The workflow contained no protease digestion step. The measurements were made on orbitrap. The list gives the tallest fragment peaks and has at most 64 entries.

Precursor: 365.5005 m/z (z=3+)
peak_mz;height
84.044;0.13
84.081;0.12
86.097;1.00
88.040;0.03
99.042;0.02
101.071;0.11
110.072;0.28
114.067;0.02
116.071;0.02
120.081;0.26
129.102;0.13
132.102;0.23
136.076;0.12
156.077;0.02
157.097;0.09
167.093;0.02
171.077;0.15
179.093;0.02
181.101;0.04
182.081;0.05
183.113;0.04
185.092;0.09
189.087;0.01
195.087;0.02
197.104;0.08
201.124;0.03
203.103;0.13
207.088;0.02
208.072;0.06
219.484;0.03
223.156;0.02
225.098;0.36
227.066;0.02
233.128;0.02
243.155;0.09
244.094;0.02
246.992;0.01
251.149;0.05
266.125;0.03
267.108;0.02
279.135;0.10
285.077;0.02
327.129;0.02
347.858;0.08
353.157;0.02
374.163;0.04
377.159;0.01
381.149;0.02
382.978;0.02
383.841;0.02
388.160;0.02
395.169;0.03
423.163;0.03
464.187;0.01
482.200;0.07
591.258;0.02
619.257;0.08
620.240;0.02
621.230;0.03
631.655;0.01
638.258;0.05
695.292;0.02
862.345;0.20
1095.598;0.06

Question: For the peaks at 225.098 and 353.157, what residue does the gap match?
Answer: Gap 128.059: glutamine (Q), residue mass 128.059.

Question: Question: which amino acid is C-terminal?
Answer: Leucine or isoleucine [L/I].

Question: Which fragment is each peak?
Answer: 132.10 [y1 +L] | 225.10 [b2 +SH] | 353.16 [b3 +Q] | 482.20 [b4 +E] | 619.26 [b5 +H] | 374.16 [b6++ +Q] | 862.35 [b7 +D] | 207.09 [b2-H2O] | 464.19 [b4-H2O] | 423.16 [b7-NH3++] | 197.10 [a2] | 244.09 [internal QD] | 266.13 [internal HQ] | 267.11 [internal EH] | 377.16 [internal HQE-H2O] | 395.17 [internal HQE] | 84.04 [immonium E-H2O] | 86.10 [immonium L/I] | 88.04 [immonium D] | 101.07 [immonium Q] | 110.07 [immonium H]

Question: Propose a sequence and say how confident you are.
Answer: SHQEHQDTL
Estimated probability: 0.99

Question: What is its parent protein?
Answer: Auxilin (DNAJC6, O75061), residues 394 to 402.